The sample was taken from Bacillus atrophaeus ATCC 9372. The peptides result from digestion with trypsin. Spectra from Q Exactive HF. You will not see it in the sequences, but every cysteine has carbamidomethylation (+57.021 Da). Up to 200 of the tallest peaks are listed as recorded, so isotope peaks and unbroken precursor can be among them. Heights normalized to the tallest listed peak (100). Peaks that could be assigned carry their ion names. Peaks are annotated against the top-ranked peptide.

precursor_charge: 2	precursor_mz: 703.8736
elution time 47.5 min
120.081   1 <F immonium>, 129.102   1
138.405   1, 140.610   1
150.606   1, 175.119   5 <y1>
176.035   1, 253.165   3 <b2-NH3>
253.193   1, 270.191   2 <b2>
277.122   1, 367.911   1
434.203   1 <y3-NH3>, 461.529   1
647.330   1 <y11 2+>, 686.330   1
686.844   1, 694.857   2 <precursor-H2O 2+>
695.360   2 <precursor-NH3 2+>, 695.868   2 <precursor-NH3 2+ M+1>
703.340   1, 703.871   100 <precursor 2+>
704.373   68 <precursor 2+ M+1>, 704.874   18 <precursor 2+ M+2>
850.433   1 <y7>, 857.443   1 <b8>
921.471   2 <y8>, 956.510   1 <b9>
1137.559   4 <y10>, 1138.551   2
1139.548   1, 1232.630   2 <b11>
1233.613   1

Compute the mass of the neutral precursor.
Computed: 1405.733 Da. Method: (m/z − 1.00728) × 2.

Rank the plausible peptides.
1. LRSEASNVVFER [0.99]

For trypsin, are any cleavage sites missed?
It contains 1, located after R2.

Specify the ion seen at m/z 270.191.
m/z 270.191 is due to b2, that is, the first 2 residues (LR), charge 1+.